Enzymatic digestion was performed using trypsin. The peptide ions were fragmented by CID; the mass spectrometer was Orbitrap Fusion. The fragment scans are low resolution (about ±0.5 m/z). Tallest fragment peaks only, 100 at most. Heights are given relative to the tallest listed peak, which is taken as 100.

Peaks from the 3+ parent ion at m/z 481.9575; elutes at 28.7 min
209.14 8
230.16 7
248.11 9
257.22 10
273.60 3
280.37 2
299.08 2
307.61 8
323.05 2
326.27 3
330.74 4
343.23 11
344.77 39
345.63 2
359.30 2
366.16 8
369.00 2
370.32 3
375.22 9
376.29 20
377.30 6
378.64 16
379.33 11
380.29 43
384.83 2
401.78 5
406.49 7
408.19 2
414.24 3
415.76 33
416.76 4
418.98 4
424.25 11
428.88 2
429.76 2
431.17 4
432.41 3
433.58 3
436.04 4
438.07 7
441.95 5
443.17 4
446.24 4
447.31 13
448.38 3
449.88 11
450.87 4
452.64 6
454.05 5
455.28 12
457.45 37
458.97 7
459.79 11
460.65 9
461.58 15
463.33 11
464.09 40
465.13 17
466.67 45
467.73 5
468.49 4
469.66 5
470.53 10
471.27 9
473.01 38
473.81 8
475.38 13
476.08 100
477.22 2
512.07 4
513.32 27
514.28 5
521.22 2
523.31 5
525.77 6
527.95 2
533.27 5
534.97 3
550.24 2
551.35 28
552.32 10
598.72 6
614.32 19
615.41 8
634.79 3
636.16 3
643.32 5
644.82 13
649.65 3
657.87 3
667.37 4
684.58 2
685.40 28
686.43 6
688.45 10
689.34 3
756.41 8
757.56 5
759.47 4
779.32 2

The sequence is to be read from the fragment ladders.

Precursor (3+) at m/z 481.9575: neutral mass 1442.851 Da.

y series read C-terminus first; origin at water plus a proton (19.018):
y1 376.29: +357.27 = K(+229.16)
y2 513.32: +137.03 = H
y3 614.32: +101.00 = T
y4 685.40: +71.08 = A
y5 756.41: +71.01 = A
Going from the last y ion to the whole peptide (MH+): 687.45 = a mass that would fit K(+229.16) + T, after taking off the terminal +229.16

b-ion ladder, read starting at the N-terminus, from a single proton (1.007):
b2 414.24: +413.23 = a mass that would fit A + L/I, or P + S, after taking off the terminal +229.16
b3 551.35: +137.11 = H
b4 688.45: +137.10 = H
b5 759.47: +71.02 = A

Combined: <413.23>HHAATHK(+229.16). These steps give only the mass of each gap.

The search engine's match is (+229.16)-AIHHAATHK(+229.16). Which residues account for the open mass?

(+229.16)-AI accounts for the 413.23 gap (calc. 413.284).
Calculated mass 1442.851 Da; observed 1442.851 Da.

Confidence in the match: 99%
Fragment annotation: 376.29 [y1] | 513.32 [y2] | 257.22 [y2++] | 614.32 [y3] | 685.40 [y4] | 343.23 [y4++] | 756.41 [y5] | 378.64 [y5++] | 447.31 [y6++] | 414.24 [b2] | 551.35 [b3] | 688.45 [b4] | 344.77 [b4++] | 759.47 [b5] | 380.29 [b5++] | 415.76 [b6++] | 466.67 [b7++] | 457.45 [b7-H2O++] | 523.31 [a3] | 476.08 [precursor-H2O+++] | 377.30 [y1 isotope] | 514.28 [y2 isotope] | 552.32 [b3 isotope] | 615.41 [y3 isotope] | 686.43 [y4 isotope] | 689.34 [b4 isotope] | 757.56 [y5 isotope]